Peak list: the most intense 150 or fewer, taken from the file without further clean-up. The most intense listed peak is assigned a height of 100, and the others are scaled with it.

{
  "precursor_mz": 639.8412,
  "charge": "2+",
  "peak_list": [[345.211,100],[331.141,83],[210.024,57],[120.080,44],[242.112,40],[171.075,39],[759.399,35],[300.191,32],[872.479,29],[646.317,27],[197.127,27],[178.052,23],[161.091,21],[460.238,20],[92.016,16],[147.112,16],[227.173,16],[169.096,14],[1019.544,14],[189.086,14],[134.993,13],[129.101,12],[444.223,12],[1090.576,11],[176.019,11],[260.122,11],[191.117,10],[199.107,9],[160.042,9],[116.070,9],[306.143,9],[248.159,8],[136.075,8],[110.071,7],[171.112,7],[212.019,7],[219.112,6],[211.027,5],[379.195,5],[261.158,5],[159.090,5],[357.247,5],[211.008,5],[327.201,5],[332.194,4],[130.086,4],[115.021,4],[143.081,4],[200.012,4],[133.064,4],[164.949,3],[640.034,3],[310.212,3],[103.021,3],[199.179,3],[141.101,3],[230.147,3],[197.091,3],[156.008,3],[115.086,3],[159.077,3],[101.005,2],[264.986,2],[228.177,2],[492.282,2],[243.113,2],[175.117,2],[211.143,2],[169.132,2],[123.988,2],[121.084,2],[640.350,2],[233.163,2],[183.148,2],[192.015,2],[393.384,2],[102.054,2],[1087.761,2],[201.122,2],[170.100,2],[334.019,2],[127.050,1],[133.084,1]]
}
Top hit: TSAFLLWDPTK
Match confidence: very high, 99%
Formula: C61H91N13O17
Matched intensity: 56%
Backbone bonds with an ion: 9 of 10
Protein: Flavin reductase (NADPH) (BLVRB, P30043)
Neutral mass: 1277.668 Da
Peptide ends: one end was not made by the enzyme
Order taken from the database: T1-S2
Ions assigned: 120.080 -> imm(F), 121.084 -> imm(F) 13C, 129.101 -> y_1-H2O, 130.086 -> y_1-NH3, 147.112 -> y_1, 159.077 -> int(SA), 159.090 -> imm(W), 161.091 -> a_2, 171.075 -> b_2-H2O, 171.112 -> int(PT-CO), 189.086 -> b_2, 191.117 -> int(AF-CO), 199.107 -> int(PT), 199.179 -> int(LL-CO), 219.112 -> int(AF), 227.173 -> int(LL), 228.177 -> int(LL) 13C, 230.147 -> y_2-H2O, 233.163 -> int(FL-CO), 242.112 -> b_3-H2O, 243.113 -> b_3-H2O 13C, 248.159 -> y_2, 260.122 -> b_3, 261.158 -> int(FL), 306.143 -> int(SAF), 327.201 -> y_3-H2O, 332.194 -> int(AFL), 345.211 -> y_3, 460.238 -> y_4, 646.317 -> y_5, 759.399 -> y_6, 872.479 -> y_7, 1019.544 -> y_8, 1090.576 -> y_9

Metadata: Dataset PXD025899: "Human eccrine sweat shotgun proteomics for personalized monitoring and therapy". The sample comes from Homo sapiens. Acetonitrile protein precipitation, DTT/iodoacetamide, two-step trypsin digestion, C18 ZipTip desalting, MassPREP digest standard spike; nanoLC M-Class HSS T3 C18 180 min gradient, Q Exactive Plus, positive DDA top10; pooled libraries in split m/z ranges. Sample details: material: eccrine sweat; clinical group: healthy. Digested with trypsin. Tandem mass spectra were obtained on Q Exactive Plus. Multiply charged fragments may be listed at their singly charged m/z, since the data were charge-deconvoluted.